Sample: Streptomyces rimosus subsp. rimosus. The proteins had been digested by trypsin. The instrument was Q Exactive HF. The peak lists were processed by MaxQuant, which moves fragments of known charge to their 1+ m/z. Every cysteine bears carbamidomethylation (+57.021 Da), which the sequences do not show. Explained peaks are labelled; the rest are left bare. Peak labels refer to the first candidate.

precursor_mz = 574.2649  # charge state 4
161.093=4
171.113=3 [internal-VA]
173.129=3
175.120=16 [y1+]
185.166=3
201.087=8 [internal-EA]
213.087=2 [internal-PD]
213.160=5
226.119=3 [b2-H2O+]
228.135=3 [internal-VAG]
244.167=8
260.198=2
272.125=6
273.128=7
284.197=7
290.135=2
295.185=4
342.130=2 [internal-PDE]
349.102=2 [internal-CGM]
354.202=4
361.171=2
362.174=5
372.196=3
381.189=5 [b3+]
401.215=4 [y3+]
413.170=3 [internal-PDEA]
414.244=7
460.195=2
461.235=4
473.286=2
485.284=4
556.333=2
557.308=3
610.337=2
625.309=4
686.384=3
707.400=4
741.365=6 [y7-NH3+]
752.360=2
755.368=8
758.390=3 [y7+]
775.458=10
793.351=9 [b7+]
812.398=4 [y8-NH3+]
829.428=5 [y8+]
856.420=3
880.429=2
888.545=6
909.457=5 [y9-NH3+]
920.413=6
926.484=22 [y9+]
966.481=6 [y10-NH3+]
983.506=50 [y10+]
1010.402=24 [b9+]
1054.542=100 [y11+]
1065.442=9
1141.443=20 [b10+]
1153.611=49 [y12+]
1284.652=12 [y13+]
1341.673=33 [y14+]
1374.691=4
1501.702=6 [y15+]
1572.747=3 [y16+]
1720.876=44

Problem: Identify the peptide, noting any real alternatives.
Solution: KDHPDEACGMVAGPAGSGRPER (prob. 99%)

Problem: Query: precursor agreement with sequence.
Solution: The expected m/z is 574.2655, making the error -1.0 ppm.

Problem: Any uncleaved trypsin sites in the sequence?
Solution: Uncut after K1; total 1.

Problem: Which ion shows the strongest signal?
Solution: The ion at m/z 1054.542 is y11+, corresponding to the last 11 residues (AGPAGSGRPER), charge 1+.